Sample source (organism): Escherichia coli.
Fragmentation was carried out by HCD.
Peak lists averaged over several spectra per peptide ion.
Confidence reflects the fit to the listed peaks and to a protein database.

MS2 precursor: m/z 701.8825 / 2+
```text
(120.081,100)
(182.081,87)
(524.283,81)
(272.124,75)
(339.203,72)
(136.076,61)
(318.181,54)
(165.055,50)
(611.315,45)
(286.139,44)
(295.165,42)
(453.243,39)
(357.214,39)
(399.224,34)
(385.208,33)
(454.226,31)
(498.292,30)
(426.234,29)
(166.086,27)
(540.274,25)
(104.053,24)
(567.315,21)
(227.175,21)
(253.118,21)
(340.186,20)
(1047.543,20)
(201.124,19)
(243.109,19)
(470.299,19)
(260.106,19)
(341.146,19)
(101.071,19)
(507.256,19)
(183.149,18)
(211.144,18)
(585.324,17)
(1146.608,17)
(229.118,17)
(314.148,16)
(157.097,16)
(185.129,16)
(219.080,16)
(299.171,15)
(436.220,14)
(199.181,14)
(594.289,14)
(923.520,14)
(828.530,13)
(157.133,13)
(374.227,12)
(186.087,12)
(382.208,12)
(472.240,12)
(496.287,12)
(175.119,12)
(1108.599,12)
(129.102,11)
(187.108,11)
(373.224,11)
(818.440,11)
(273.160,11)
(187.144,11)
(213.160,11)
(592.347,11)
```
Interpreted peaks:
182.08 → y1 +Y
295.17 → y2 +L
818.44 → y7
157.10 → b2 +VG
272.12 → b3 +D
385.21 → b4 +L
498.29 → b5 +L
585.32 → b6 +S
923.52 → b9 +PLQ
1108.60 → b11 +NA
567.32 → b6-H2O
129.10 → a2
357.21 → a4
470.30 → a5
286.14 → internal GDL
299.17 → internal NAL
314.15 → internal QNA
339.20 → internal PLQ
399.22 → internal GDLL
426.23 → internal SPLQ
453.24 → internal PLQN
524.28 → internal PLQNA
101.07 → imm. Q
136.08 → imm. Y
Possible peptides: {"VGDLLSPLQNALY": "99%"}
Calculated mass: 1401.7504 Da | Backbone bonds with an ion: 8 of 12 | Source protein: Signal transduction protein PmrD (pmrD, P37590) | Location: 42-54 | Residues the ladder does not order: V1-G2, P7-Q9, N10-A11